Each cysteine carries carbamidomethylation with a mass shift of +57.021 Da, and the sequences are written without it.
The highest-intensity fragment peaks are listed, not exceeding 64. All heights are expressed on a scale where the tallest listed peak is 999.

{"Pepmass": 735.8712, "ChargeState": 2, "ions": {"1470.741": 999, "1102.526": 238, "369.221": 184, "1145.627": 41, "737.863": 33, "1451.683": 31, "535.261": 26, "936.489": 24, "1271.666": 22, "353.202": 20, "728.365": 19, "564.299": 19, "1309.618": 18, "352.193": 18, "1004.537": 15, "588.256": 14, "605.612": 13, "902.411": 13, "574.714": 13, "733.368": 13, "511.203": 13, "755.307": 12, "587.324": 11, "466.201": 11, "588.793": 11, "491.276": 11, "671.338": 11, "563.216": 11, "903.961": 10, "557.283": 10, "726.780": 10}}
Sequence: YNTRPLNQDPPR [0.60]
Observed mass: 1469.728 Da
Interpreted peaks:
352.193: y3-NH3
369.221: y3
535.261: b4
728.365: b6-NH3
936.489: y8
1102.526: b9
1470.741: precursor

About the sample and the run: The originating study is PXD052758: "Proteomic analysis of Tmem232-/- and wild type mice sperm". The analysed material came from Mus musculus. Recorded for this sample: material: sperm from caudal epididymis; time: 8 weeks old; multiplexed genotypes: Tmem232 knockout and wild type. The enzyme used for digestion was trypsin. Measured on timsTOF Pro. The peak lists were processed by MaxQuant, which moves fragments of known charge to their 1+ m/z.